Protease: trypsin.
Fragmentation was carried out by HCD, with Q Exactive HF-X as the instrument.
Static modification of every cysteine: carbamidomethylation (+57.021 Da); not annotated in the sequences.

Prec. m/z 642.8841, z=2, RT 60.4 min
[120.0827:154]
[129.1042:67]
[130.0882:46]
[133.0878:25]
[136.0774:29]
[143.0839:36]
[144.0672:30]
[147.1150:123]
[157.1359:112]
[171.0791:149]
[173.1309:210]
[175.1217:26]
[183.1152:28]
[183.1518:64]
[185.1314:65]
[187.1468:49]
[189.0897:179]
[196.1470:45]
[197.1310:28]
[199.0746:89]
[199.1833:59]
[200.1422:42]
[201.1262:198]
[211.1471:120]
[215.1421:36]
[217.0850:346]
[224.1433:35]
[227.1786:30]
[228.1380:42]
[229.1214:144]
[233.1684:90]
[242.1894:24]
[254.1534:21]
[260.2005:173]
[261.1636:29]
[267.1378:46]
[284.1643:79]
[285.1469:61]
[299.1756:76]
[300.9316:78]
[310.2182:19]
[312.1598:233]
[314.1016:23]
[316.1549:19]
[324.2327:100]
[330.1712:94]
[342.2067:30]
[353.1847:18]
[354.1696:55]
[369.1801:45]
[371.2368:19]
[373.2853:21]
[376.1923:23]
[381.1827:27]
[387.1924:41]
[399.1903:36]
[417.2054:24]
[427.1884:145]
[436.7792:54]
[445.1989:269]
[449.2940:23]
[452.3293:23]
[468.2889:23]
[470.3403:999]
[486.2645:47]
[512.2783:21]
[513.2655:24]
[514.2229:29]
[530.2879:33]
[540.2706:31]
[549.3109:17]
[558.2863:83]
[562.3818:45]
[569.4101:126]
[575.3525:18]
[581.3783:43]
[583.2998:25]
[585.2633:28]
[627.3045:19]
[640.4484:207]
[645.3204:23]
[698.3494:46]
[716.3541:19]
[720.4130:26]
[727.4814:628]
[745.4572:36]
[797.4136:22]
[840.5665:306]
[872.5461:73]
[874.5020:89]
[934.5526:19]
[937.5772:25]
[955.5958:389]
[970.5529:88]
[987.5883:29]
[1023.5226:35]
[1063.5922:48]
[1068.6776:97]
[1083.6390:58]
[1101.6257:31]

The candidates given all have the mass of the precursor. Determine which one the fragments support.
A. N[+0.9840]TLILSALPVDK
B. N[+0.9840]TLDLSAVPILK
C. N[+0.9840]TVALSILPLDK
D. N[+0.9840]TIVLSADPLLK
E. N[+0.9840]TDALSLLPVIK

Select B (N[+0.9840]TLDLSAVPILK). Count the b and y ions that match: 5 for A, 16 for B, 5 for C, 8 for D and 6 for E.

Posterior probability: 99%
Fragment annotation:
129.10: y1-H2O
130.09: y1-NH3
147.12: y1
173.13: internal LS-CO
183.12: internal LS-H2O
183.15: internal PI-CO
187.15: internal TL-CO
189.09: a2
197.13: internal VP
199.07: b2-H2O
199.18: internal IL-CO
201.13: internal LS
211.15: internal PI
215.14: internal TL
217.09: b2
227.18: internal IL
229.12: internal LD
242.19: y2-H2O
260.20: y2
310.22: internal VPI
312.16: b3-H2O
316.15: internal DLS
324.23: internal PIL
330.17: b3
342.21: internal LDL
371.24: internal LSAV
373.29: y3
387.19: internal DLSA
417.21: a4
427.19: b4-H2O
445.20: b4
452.33: y4-H2O
470.34: y4
530.29: a5
540.27: b5-H2O
558.29: b5
569.41: y5
627.30: b6-H2O
640.45: y6
645.32: b6
698.35: b7-H2O
716.35: b7
727.48: y7
797.41: b8-H2O
840.57: y8
937.58: y9-H2O
955.60: y9
1068.68: y10